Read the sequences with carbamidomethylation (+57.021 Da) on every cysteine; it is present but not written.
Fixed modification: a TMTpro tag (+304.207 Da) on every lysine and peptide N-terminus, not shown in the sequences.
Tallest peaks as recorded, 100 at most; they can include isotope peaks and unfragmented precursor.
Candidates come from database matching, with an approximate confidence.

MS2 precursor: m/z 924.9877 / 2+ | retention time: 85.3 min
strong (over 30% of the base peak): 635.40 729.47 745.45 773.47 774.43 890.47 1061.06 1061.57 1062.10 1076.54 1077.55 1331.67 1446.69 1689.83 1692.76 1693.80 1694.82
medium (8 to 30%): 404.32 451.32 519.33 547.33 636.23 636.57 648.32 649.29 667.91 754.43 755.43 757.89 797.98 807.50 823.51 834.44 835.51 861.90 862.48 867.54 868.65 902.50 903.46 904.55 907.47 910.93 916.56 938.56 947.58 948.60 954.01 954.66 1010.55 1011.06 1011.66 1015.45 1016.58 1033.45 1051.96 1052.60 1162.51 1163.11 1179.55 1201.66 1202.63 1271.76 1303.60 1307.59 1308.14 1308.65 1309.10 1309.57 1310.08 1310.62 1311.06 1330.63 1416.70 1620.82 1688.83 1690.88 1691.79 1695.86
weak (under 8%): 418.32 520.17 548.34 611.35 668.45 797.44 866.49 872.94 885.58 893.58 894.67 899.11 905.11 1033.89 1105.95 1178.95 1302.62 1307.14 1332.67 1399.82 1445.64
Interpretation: VDEWLEPELSTAR - 0.90
PTMs: only the fixed ones
Elemental formula: C76[13C]7H130N18[15N]2O27
Calculated monoisotopic mass: 1847.9590 Da
Bonds covered: 7 of 12
Taxon: Streptomyces formicae
Precursor neutral mass: 1847.961 Da
Residues the ladder does not order: P7-E8, L9-R13
Labelled peaks: y7 (773.47) | b6 (1076.54) | b2 (519.33) | y8 (902.50) | b3 (648.32) | b4 (834.44) | y11 (1330.63) | y5 (547.33) | b5 (947.58) | b4 iso1 (835.51) | b1 (404.32) | y9 (1015.45) | y10 (1201.66) | b3 iso1 (649.29) | b8 (1302.62) | b2 iso1 (520.17) | y12 (1445.64) | y5 iso1 (548.34) | y8-NH3 (885.58)

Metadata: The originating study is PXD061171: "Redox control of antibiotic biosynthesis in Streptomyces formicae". The sample derives from Streptomyces formicae. The sample: material: whole-cell biomass; medium: SFM agar; time: 5 days growth. Protease for the digest: trypsin. The spectra come from Orbitrap Eclipse, and fragmentation was by CID. Fragments were measured at unit resolution, so match them within 0.5 m/z.